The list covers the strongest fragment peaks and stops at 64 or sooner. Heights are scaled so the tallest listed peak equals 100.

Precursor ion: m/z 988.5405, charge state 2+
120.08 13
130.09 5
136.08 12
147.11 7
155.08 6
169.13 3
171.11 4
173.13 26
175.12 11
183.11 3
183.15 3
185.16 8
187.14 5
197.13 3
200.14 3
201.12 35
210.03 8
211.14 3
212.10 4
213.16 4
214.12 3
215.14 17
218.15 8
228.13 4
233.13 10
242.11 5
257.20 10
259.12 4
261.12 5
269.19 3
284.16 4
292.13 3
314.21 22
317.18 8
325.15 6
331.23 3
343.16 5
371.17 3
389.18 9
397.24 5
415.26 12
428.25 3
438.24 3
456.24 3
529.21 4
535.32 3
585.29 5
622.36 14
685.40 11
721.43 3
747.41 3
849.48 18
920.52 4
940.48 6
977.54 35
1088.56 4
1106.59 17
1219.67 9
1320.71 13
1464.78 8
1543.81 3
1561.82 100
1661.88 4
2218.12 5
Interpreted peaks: y1-NH3 130.09; y1 147.11; internal-PG 155.08; internal-AV 171.11; a2 173.13; b2-H2O 183.11; internal-LT-CO 187.14; internal-LT-H2O 197.13; y2-H2O 200.14; b2 201.12; internal-LT 215.14; y2 218.15; internal-GAV 228.13; internal-PGS 242.11; internal-SGF 292.13; b3 314.21; y3 331.23; internal-TPGS 343.16; b4-H2O 397.24; b4 415.26; internal-PGSTL 456.24; y5 535.32; internal-PGSTLE 585.29; y6 622.36; y7 721.43; y9 849.48; y10 920.52; y11 977.54; y12 1106.59; y13 1219.67; y14 1320.71; y16 1464.78; y17-H2O 1543.81; y17 1561.82
ID: SLLTPGSTLEGAGAVSGFLAK (firm)
Formula: C88H146N22O29
Calculated mass: 1975.0626 Da
Backbone bonds with an ion: 16 of 20
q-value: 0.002
Protein: IPTL-CTERM protein sorting domain-containing protein (MELA_00855, A0A564ZIL9)
Position in protein: 215-235
Order taken from the database: S1-L2, G6-S7, G13-A14, G17-F18

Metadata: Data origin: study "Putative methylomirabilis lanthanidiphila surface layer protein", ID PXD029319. This one is from Candidatus Methylomirabilis lanthanidiphila. The study asks what gives Methylomirabilis lanthanidiphila its polygonal cell shape and identifies its surface layer (S-layer) protein. S-layer patches were enriched from an anaerobic methane-oxidizing bioreactor enrichment culture by SDS boiling and ultracentrifugation, then digested in solution and analysed by shotgun proteomics, including a check for glycosylation. Sample conditions: material: enriched S-layer patches from bioreactor enrichment culture; medium: nitrite mineral medium with methane; extract: S-layer enrichment (SDS boiling, ultracentrifugation). Protease: trypsin. Analysis was carried out on Q Exactive.